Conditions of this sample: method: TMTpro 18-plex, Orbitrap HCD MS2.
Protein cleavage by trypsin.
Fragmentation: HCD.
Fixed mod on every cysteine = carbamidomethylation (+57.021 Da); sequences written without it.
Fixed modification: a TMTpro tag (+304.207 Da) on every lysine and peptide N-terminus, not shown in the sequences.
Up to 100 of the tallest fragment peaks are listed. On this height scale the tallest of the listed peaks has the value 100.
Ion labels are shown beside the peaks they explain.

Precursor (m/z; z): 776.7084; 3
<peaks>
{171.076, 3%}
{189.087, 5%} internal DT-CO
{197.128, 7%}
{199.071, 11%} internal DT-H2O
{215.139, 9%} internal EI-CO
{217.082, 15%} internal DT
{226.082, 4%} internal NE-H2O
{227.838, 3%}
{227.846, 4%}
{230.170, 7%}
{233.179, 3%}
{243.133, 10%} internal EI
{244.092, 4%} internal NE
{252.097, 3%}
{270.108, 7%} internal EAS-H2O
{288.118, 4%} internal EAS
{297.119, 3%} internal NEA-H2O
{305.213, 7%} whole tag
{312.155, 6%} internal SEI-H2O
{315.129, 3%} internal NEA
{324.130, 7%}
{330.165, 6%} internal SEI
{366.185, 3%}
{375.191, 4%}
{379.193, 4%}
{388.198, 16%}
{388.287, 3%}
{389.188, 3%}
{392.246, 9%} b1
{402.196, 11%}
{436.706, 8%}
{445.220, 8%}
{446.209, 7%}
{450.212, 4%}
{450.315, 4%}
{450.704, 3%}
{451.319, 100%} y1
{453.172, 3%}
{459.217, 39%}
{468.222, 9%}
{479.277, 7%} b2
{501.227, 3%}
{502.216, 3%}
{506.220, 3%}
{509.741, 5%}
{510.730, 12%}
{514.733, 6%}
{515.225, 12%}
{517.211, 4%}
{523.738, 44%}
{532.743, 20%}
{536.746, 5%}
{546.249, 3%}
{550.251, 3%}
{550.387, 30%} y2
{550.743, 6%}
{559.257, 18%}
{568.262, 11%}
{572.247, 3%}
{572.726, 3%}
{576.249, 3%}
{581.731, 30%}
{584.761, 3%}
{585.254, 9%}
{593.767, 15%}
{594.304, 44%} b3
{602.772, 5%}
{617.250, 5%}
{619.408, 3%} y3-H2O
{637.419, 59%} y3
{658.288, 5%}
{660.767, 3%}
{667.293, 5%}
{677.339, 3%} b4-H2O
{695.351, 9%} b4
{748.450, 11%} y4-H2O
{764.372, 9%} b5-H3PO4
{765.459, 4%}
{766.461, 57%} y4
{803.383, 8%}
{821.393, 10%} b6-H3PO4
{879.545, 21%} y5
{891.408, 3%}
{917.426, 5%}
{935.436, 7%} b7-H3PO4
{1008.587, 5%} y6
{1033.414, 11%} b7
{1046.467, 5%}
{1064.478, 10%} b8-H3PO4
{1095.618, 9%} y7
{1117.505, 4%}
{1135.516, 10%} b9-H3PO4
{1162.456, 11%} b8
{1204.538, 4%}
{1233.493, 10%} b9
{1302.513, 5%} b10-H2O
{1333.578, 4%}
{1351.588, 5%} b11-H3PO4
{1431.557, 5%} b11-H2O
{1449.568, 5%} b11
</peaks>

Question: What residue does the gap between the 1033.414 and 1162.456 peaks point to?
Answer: Here the gap is 129.042, a match for glutamate (E) with its residue mass of 129.043.

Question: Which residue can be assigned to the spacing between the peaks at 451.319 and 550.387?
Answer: Gap of 99.068 observed, consistent with residue mass 99.068 for valine (V).

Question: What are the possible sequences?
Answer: SSDTS(ph)GNEASEIESVK
Match confidence: very strong, 98%
Lower-ranked matches: none close